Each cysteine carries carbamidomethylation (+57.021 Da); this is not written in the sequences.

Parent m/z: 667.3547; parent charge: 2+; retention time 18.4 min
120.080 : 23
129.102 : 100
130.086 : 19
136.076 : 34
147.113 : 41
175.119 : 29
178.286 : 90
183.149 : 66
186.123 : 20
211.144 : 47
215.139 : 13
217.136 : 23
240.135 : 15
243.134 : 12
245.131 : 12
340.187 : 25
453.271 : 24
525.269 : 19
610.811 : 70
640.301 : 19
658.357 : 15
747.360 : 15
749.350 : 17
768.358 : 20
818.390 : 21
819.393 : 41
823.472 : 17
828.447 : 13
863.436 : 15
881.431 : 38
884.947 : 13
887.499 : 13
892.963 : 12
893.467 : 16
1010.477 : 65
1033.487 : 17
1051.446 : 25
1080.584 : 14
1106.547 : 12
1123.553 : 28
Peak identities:
147.113: y1
525.269: y4
640.301: y5
768.358: y6
881.431: y7
1010.477: y8
1123.553: y9
610.811: y10 2+
211.144: b2
453.271: b4
129.102: y1-H2O
130.086: y1-NH3
863.436: y7-H2O
1106.547: y9-NH3
183.149: a2
658.357: parent-H2O 2+
215.139: IE-CO internal
243.134: IE internal
340.187: PIE internal
136.076: imm(Y)
Ranked matches:
- LPIELQDSYQK | very high, 99%
PTMs: none
Explained intensity: 60%
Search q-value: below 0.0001
Protein: Pyridoxal phosphate phosphatase PHOSPHO2 (Phospho2, Q9D9M5)
Taxon: Mus musculus
Precursor neutral mass: 1332.695 Da
Order not shown by the fragments: S8-Q10

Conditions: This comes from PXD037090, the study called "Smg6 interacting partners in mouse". The sample under study is from Mus musculus. Sample conditions: material: chromatoid body from testis; genotype: Smg6 germ-cell conditional knockout (Ngn3-Cre); extract: DDX4 immunoprecipitation (chromatoid body isolation). Enzyme: trypsin. Setup: LTQ Orbitrap Elite, HCD.